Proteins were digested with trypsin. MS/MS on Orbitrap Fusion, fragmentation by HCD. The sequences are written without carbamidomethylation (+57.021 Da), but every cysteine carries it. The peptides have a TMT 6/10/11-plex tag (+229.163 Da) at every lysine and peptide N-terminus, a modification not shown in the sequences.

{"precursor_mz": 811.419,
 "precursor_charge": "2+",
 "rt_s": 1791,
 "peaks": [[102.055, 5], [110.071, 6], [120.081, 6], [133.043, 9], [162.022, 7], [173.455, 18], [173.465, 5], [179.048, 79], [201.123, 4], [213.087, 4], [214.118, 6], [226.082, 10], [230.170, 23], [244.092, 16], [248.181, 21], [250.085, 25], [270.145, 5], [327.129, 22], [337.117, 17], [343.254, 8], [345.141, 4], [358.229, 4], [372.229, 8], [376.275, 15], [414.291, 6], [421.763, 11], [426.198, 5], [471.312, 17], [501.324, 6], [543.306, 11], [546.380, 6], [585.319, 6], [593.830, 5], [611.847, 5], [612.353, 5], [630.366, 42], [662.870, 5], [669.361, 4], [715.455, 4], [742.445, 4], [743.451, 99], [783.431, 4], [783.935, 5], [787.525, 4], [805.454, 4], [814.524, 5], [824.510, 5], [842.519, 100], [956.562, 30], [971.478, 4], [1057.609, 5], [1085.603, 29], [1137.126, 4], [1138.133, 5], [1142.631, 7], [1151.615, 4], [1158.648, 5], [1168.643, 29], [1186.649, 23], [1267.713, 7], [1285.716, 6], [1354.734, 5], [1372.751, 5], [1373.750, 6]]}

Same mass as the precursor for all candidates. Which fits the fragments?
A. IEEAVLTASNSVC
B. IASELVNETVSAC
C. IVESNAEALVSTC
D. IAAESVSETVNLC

B; IASELVNETVSAC. Looking at matched b and y ions, we get 2 for A, 14 for B, 2 for C and 3 for D.

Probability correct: 99%
Annotated peaks:
E immonium: 102.055
C(cam) immonium: 133.043
y1: 179.048
TV internal: 201.123
VN internal: 214.118
NE-H2O internal: 226.082
cleaved tag: 230.170
NE internal: 244.092
y2: 250.085
NET-H2O internal: 327.129
y3: 337.117
b1: 343.254
NET internal: 345.141
b2: 414.291
b3: 501.324
b4-H2O: 612.353
b4: 630.366
a5: 715.455
b5: 743.451
a6: 814.524
b6-H2O: 824.510
b6: 842.519
b7: 956.562
a8: 1057.609
b8: 1085.603
b9-H2O: 1168.643
b9: 1186.649
b10-H2O: 1267.713
b10: 1285.716
b11-H2O: 1354.734
b11: 1372.751
b11 iso1: 1373.750